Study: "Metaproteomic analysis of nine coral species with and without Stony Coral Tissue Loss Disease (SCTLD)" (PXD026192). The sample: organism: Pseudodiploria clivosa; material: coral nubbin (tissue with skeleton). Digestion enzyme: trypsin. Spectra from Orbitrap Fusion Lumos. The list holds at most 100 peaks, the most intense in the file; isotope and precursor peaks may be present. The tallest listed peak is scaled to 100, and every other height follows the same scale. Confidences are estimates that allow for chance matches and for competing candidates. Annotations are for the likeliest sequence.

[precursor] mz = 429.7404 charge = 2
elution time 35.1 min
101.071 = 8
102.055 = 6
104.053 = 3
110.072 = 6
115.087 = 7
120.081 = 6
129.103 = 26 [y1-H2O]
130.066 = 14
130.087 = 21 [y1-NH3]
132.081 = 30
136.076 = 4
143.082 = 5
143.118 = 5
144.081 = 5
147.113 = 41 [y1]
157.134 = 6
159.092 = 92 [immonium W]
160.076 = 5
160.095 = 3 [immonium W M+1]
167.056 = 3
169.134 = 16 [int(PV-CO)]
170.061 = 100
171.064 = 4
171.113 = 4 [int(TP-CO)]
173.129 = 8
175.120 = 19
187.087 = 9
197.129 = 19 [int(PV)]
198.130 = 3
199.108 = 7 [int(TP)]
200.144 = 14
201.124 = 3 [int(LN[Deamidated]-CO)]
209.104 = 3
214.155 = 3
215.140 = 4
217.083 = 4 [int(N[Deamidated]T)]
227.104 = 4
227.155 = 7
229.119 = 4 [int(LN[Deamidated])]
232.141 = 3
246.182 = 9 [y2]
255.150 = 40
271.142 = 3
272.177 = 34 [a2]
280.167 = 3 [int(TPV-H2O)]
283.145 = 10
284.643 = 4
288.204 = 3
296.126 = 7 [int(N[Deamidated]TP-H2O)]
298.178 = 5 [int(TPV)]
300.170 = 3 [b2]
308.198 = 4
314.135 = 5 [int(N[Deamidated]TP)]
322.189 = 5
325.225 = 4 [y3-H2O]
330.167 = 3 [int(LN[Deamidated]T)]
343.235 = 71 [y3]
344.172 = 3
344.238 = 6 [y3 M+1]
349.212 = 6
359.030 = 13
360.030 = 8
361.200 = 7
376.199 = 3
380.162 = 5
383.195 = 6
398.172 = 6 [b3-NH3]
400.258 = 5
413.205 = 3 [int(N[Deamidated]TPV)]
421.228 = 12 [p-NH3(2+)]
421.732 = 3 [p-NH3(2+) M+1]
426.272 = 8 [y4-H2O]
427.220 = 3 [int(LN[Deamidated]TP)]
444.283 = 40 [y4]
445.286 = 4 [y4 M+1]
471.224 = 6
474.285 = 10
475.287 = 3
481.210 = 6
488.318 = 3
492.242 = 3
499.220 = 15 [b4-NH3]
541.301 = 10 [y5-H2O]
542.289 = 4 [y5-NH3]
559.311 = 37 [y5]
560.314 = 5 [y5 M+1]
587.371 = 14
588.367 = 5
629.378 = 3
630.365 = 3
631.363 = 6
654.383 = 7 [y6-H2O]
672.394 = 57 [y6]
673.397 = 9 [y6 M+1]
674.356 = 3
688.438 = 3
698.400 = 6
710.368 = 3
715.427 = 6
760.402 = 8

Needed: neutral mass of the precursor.
857.466 Da, where the mass equals 2 times (m/z − 1.00728).

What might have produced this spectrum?
WLN[Deamidated]TPVK (99%)